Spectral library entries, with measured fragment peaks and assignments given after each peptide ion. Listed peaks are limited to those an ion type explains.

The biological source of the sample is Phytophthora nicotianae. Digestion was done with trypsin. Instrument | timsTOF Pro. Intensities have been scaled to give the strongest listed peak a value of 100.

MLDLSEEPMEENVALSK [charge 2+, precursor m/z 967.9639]
360.161	4	b3
418.268	5	y4
445.236	3	y8++
473.245	5	b4
517.338	1	y5
542.266	1	b5-H2O
560.278	4	b5
631.378	2	y6
671.312	4	b6-H2O
689.320	7	b6
700.304	1	internal-PMEENV
800.353	5	b7-H2O
818.365	19	b7
889.468	2	y8
958.961	2	precursor-H2O++
1117.562	27	y10
1246.603	9	y11
1375.646	5	y12
1690.782	6	y15
1934.918	100	precursor
Est. probability: 99%

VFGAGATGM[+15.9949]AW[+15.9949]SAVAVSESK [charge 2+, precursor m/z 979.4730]
450.222	6	y4
503.262	2	b6
549.283	1	y5
586.302	1	b7-H2O
604.318	1	b7
620.328	5	y6
719.403	1	y7
790.422	2	y8
808.364	2	b9
877.462	2	y9
879.401	7	b10
1061.532	9	y10-H2O
1647.792	1	y18-CH4SO
1693.768	1	y18-H2O
1711.776	6	y18
1858.890	6	y19
1957.935	100	precursor
Est. probability: 90%